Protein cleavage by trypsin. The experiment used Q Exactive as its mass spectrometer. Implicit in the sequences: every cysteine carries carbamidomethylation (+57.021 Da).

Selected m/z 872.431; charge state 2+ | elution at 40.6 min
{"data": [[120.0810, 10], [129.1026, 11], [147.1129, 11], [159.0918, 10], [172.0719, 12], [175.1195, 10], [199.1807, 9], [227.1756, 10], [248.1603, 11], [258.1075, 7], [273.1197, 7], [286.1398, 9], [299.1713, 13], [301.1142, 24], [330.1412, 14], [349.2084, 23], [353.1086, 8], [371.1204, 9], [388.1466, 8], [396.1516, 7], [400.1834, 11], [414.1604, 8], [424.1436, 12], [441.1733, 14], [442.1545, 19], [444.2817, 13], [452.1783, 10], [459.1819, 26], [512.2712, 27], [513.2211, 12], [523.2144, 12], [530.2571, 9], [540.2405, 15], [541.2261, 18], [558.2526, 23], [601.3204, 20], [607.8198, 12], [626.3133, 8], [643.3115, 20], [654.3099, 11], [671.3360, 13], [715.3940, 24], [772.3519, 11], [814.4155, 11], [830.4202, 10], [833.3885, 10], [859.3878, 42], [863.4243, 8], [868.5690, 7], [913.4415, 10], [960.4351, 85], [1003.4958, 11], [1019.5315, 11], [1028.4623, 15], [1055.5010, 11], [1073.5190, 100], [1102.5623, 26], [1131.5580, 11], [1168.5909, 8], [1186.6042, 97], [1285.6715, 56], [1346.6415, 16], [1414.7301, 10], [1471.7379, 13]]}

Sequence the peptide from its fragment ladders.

Precursor m/z = 872.431, charge = 2+, neutral mass = 1742.847 Da.

y ladder, starting at 19.018 for water plus a proton, read from the C-terminus:
y1 147.1129: +128.0951 = K
y2 248.1603: +101.0474 = T
y3 349.2084: +101.0481 = T
y4 512.2712: +163.0628 = Y
y5 643.3115: +131.0403 = M
y6 772.3519: +129.0404 = E
y7 859.3878: +87.0359 = S
y8 960.4351: +101.0473 = T
y9 1073.5190: +113.0839 = L/I
y10 1186.6042: +113.0852 = L/I
y11 1285.6715: +99.0673 = V
y ion 1471.7379: +186.0664 = possibly W, or A + D, or E + G (order not shown)
Final y -> MH+: 272.12 = unidentified residues

b-ion ladder, read starting at the N-terminus, from a single proton (1.007):
b ion 273.1197: +272.1124 = unidentified residues
b ion 330.1412: +57.0215 = G
b ion 459.1819: +129.0407 = E
b ion 558.2526: +99.0707 = V
b ion 671.3360: +113.0834 = L/I

From these steps alone: <272.1124>GEVLLTSEMYTTK. L = Leu or Ile.

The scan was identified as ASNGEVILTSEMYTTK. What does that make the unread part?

The gap of 272.1124 is ASN, calculated 272.112.
Calculated mass 1742.840 Da; observed 1742.847 Da.

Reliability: 99%
Matched peaks: y9 1073.5190, y10 1186.6042, y8 960.4351, y11 1285.6715, y7 859.3878, y4 512.2712, b5 459.1819, int. NGE 301.1142, y3 349.2084, b6 558.2526, y5 643.3115, b5-NH3 442.1545, b6-NH3 541.2261, b6-H2O 540.2405, b5-H2O 441.1733, b4 330.1412, y13 1471.7379, b7 671.3360, int. NG 172.0719, y1 147.1129, y1-H2O 129.1026, b7-NH3 654.3099, y6 772.3519, y2 248.1603, y9-H2O 1055.5010, int. NGEV 400.1834, int. IL 227.1756, int. GEV 286.1398, a6 530.2571, int. IL-CO 199.1807, prec-H2O++ 863.4243, y10-H2O 1168.5909, int. SNGE 388.1466, b3 273.1197